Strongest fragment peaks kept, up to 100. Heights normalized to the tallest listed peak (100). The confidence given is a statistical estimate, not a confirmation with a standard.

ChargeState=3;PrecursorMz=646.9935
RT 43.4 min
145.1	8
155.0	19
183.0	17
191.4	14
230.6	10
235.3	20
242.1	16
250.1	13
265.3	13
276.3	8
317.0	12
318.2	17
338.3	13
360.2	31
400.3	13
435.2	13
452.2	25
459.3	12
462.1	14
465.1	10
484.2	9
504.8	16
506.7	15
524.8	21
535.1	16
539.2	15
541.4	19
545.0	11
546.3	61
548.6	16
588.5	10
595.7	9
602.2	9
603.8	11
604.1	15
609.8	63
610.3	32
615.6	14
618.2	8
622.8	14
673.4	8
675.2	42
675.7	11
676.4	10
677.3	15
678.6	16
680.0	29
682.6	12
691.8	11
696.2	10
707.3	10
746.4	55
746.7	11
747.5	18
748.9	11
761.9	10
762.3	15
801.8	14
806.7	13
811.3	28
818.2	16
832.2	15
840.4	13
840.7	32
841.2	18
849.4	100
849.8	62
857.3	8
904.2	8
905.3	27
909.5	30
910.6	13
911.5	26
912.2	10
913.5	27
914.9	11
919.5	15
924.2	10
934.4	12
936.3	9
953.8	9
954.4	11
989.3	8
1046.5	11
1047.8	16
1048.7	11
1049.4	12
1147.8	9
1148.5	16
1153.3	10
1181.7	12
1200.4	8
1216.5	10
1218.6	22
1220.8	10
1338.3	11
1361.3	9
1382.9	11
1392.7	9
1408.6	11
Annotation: y15 2+ 849.4; y11 2+ 609.8; y5 546.3; y7 746.4; y6 675.2; y3 360.2; y8 909.5; y16 2+ 913.5; y11 1218.6; b2 242.1; y8 isotope 910.6; y4 459.3; y12 2+ 691.8; y9 1046.5
Leading candidate: LKSDNYATHYAESVKGR [almost certain]
Elemental formula: C84H131N25O28; Matched intensity: 29%; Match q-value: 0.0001; Measured neutral mass: 1937.959 Da; Order not fixed by the main ion series: S3-N5, A7-T8, K15-R17

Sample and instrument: The origin of the sample is Mus musculus. The protease here was trypsin. Low-resolution MS/MS; allow 0.5 m/z on fragment masses.